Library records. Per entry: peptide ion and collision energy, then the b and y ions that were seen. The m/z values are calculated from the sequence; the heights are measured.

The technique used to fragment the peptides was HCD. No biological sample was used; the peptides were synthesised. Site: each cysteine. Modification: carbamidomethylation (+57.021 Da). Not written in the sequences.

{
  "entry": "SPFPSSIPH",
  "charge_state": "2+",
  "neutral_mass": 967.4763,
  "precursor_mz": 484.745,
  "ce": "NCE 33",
  "peaks": [[156.077, 81, "y1"], [185.092, 42, "b2"], [253.130, 100, "y2"], [319.169, 22, "y6^2+"], [332.160, 9, "b3"], [366.214, 3, "y3"], [392.703, 4, "y7^2+"], [441.229, 1, "y8^2+"], [453.246, 4, "y4"], [540.278, 8, "y5"], [637.330, 39, "y6"], [716.361, 1, "b7"], [784.399, 7, "y7"]]
}

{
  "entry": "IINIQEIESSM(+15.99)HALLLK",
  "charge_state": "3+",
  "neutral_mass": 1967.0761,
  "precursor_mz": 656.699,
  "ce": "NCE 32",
  "peaks": [[147.113, 49, "y1"], [187.144, 2, "y3^2+"], [227.175, 99, "b2"], [260.197, 44, "y2"], [341.218, 100, "b3"], [373.281, 27, "y3"], [454.302, 9, "b4"], [486.365, 17, "y4"], [508.284, 18, "y9^2+"], [557.402, 15, "y5"], [572.805, 14, "y10^2+"], [629.347, 25, "y11^2+"], [693.869, 21, "y12^2+"], [694.461, 11, "y6"], [711.404, 2, "b6"], [741.867, 5, "b13^2+"], [757.898, 35, "y13^2+"], [798.409, 2, "b14^2+"], [814.440, 23, "y14^2+"], [841.496, 8, "y7"], [871.461, 54, "y15^2+"], [928.003, 9, "y16^2+"], [928.528, 27, "y8"], [953.530, 2, "b8"], [1015.560, 41, "y9"], [1144.603, 50, "y10"], [1257.687, 31, "y11"], [1386.730, 22, "y12"], [1482.726, 4, "b13"], [1514.788, 8, "y13"], [1595.810, 4, "b14"]]
}

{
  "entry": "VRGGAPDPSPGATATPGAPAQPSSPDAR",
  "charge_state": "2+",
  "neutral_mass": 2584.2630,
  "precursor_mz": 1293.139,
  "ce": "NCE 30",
  "peaks": [[175.119, 2, "y1"], [246.156, 25, "y2"], [256.177, 1, "b2"], [441.257, 1, "b5"], [458.236, 1, "y4"], [545.268, 1, "y5"], [653.337, 100, "b7"], [729.353, 2, "y7"], [837.421, 1, "b9"], [966.974, 1, "y21^2+"], [1025.501, 2, "y10"], [1096.538, 1, "y11"], [1250.612, 2, "y13"], [1335.665, 1, "b15"], [1351.660, 1, "y14"], [1560.776, 1, "b18"], [1748.856, 1, "y19"], [1932.941, 14, "y21"]]
}